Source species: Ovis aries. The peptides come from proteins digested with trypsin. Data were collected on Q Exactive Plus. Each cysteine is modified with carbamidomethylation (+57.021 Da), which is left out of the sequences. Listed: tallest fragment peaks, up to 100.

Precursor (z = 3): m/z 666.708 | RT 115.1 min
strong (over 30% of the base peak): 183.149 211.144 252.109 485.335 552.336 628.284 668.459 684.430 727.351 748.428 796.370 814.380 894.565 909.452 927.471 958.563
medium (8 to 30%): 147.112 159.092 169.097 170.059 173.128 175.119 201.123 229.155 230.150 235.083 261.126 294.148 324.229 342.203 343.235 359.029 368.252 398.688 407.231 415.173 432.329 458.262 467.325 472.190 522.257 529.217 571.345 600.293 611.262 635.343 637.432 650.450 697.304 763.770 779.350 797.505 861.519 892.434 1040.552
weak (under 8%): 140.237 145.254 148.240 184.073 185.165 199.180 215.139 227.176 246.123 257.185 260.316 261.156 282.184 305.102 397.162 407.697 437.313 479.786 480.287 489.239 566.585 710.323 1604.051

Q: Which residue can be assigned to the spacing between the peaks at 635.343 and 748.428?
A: Observed 113.085, residue mass 113.084, matched to leucine or isoleucine (L/I).

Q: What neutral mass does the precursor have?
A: 1997.102 Da, calculated as (m/z − 1.00728) × 3.

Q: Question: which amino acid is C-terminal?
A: K (lysine).

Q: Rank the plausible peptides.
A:
- NHYGGVVSLIPIILDLM[Oxidation]K (confidence 99%)

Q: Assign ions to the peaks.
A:
b8-H2O	796.370
y8-CH4SO	894.565
int(IP-CO)	183.149
b6	628.284
int(IP)	211.144
y8	958.563
b7	727.351
y6	748.428
b8	814.380
int(PIILD)	552.336
b9	927.471
b9-H2O	909.452
b2	252.109
y6-CH4SO	684.430
y5	635.343
b3	415.173
int(LIP)	324.229
y4-CH4SO	458.262
a6	600.293
b5	529.217
int(ILD)	342.203
y4	522.257
y3	407.231
y2	294.148
b10	1040.552
y5-CH4SO	571.345
b2-NH3	235.083
y2-CH4SO	230.150
b6-NH3	611.262
y1	147.112
b8-H2O^2+	398.688
b4	472.190
y3-CH4SO	343.235
int(SL-CO)	173.128
int(SL)	201.123
y7	861.519
int(LM[Oxidation])	261.126
y8^2+ M+1	480.287
b8^2+	407.697
int(LI)	227.176
int(LI-CO)	199.180
b3-H2O	397.162
b7-NH3	710.323
int(LDLM[Oxidation])	489.239
y8^2+	479.786
int(LIPI)	437.313